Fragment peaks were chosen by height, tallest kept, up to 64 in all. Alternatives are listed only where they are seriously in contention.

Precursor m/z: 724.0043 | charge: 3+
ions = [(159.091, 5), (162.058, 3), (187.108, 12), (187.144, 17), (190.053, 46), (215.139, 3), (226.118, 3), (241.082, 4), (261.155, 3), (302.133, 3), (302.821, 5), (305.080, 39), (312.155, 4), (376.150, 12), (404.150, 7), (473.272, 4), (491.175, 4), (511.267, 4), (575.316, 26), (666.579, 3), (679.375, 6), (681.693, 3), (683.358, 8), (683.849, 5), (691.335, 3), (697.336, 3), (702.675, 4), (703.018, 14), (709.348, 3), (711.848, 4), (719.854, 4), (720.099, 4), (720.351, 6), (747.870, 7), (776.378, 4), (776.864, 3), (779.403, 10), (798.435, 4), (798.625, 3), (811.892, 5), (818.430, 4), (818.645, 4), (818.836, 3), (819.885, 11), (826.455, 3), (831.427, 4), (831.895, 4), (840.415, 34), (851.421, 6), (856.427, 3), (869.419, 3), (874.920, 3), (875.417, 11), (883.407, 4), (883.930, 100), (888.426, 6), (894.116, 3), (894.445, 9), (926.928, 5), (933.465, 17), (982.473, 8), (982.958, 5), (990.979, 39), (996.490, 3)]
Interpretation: (ac)-M(ox)DVSGQETDWRSAAFRQK
Confidence: 0.90
Formula: C91H140N28O32S
Calculated monoisotopic mass: 2168.9909 Da
Intensity explained: 67%
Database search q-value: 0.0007
Protein's organism: Mus musculus
Matched peaks:
* 575.316 = y9^2
* 683.358 = y11^2
* 747.870 = y12^2
* 840.415 = y14^2
* 883.930 = y15^2
* 933.465 = y16^2
* 990.979 = y17^2
* 190.053 = b1
* 305.080 = b2
* 404.150 = b3
* 491.175 = b4
* 473.272 = y8-H2O^2
* 831.895 = y14-NH3^2
* 874.920 = y15-H2O^2
* 875.417 = y15-NH3^2
* 982.473 = y17-NH3^2
* 241.082 = b2-CH4SO
* 162.058 = a1
* 376.150 = a3
* 702.675 = p-CH4SO^3
* 187.108 = int(VS)
* 302.133 = int(DVS)
* 159.091 = imm W

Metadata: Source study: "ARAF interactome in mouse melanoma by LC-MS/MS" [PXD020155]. The sample comes from Mus musculus. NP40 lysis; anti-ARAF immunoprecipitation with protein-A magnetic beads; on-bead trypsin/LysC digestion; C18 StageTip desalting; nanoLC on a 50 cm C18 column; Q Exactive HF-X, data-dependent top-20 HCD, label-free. Sample details: strain: NRAS-mutated mouse melanoma cells; material: cultured melanoma cells; medium: HAM F-12 with 10% fetal bovine serum; extract: anti-ARAF immunoprecipitation, on-bead tryptic digest. The proteins had been digested by trypsin. The fragmentation method was HCD, and the measurements were made on Q Exactive HF-X.